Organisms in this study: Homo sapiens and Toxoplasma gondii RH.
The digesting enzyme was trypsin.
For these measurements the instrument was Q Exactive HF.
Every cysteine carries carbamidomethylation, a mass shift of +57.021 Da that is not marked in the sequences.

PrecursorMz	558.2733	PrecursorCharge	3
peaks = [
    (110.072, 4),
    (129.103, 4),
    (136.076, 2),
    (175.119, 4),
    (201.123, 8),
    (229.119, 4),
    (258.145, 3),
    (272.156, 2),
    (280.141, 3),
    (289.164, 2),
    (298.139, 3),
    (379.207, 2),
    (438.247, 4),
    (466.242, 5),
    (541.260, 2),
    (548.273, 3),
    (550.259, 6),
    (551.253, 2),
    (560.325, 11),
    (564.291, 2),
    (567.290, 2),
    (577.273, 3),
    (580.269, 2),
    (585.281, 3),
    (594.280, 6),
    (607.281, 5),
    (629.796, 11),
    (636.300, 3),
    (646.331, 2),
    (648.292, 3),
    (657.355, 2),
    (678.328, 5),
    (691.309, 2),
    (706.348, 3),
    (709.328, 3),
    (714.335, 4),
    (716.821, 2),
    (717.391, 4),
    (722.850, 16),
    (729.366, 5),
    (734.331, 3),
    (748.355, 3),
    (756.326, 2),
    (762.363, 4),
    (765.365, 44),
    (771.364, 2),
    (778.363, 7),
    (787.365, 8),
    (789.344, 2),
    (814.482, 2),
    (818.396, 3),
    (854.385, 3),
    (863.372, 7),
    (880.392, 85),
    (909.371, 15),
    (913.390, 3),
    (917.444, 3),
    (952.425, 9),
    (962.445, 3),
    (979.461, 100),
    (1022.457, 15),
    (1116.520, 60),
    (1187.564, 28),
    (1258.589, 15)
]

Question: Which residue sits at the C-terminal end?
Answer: Arginine (R).

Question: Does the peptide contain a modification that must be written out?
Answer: No.

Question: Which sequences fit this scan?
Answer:
#1 VESVAAHVDSNNFQR [99%]

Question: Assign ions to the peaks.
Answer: 979.461 [y(8)]; 880.392 [y(7)]; 1116.520 [y(9)]; 765.365 [y(6)]; 1187.564 [y(10)]; 722.850 [y(13)²⁺]; 1258.589 [y(11)]; 629.796 [y(11)²⁺]; 201.123 [a(2)]; 787.365 [y(14)²⁺]; 778.363 [y(14)-H2O²⁺]; 863.372 [y(7)-NH3]; 594.280 [y(10)²⁺]; 678.328 [y(5)]; 175.119 [y(1)]; 229.119 [b(2)]; 714.335 [y(13)-NH3²⁺]; 110.072 [imm H]; 585.281 [y(10)-H2O²⁺]; 258.145 [int. SVA]; 962.445 [y(8)-NH3]; 298.139 [b(3)-H2O]; 280.141 [int. AAH]; 564.291 [y(4)]; 379.207 [int. VAAH]

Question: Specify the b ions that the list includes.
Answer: b2.

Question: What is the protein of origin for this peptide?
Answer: 26S proteasome non-ATPase regulatory subunit 2,putative (BN1205_098465, A0A0F7V529, Toxoplasma gondii), residues 270 to 284; the same sequence is also encoded elsewhere (other genes: 1).

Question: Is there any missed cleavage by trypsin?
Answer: No.